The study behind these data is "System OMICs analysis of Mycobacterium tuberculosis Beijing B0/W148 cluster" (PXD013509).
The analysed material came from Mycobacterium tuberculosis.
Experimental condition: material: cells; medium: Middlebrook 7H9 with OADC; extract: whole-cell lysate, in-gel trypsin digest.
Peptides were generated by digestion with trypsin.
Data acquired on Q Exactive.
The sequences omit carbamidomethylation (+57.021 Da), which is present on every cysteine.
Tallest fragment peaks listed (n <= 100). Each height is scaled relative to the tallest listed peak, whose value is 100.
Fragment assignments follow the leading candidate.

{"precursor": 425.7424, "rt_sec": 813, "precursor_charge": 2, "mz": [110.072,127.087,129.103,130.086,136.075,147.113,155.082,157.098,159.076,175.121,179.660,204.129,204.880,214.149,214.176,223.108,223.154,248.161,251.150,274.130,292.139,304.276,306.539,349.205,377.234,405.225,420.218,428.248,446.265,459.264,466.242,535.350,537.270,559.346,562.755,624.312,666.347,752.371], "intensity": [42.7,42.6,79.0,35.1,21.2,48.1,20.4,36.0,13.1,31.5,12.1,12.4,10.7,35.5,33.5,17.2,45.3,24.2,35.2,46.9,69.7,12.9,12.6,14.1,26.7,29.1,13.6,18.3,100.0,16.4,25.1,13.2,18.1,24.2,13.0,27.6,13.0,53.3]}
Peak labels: y1 (147.113) | y2 (248.161) | y3 (349.205) | y4 (446.265) | y5 (559.346) | b2 (155.082) | b3 (292.139) | b4 (405.225) | y1-H2O (129.103) | y1-NH3 (130.086) | y4-H2O (428.248) | b3-H2O (274.130) | a2 (127.087) | int. HI-CO (223.154) | int. HI (251.150) | H immonium (110.072)
Candidate: GPHIPTTK [very high, 99%]
Elemental formula: C38H63N11O11
Monoisotopic mass: 849.4709 Da
Precursor mass error: -0.7 ppm
Explained intensity: 59%
Cleavages seen: 6 of 7
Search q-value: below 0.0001
Species: Mycobacterium tuberculosis
Neutral mass: 849.470 Da